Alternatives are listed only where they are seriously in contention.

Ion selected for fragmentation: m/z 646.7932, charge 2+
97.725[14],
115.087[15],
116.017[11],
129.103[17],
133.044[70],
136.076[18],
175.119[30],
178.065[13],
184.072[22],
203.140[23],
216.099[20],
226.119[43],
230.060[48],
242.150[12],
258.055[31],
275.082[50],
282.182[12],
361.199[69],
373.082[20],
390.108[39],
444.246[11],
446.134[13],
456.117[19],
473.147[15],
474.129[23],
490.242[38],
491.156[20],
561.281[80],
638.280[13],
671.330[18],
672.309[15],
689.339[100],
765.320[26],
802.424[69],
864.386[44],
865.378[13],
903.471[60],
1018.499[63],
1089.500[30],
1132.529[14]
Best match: C(+57.02)NDTLQAEWR
Estimated confidence: 99%
Alternatives: none found
Calculated mass: 1291.5615 Da; Error: +8.0 ppm; Intensity explained: 66%; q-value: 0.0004; From protein: Aspartate aminotransferase (NEMVEDRAFT_v1g246662, A7SPW2); Position in protein: 310-319; Observed mass: 1291.572 Da; Peptide ends: one end was not made by the enzyme; Stretches of unproven order: C1-N2
Labelled peaks: 175.119 y1, 361.199 y2, 490.242 y3, 561.281 y4, 689.339 y5, 802.424 y6, 903.471 y7, 1018.499 y8, 275.082 b2, 390.108 b3, 491.156 b4, 671.330 y5-H2O, 672.309 y5-NH3, 258.055 b2-NH3, 373.082 b3-NH3, 473.147 b4-H2O, 474.129 b4-NH3, 133.044 a1, 638.280 prec-NH3++, 242.150 internal LQ

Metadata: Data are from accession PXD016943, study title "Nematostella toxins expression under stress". Material from Nematostella vectensis was analysed. Experimental condition: material: whole polyps (3 females pooled); strain: North Carolina population; treatment: control (20 °C, normal conditions). The digest was prepared with trypsin. These are HCD spectra acquired on Q Exactive.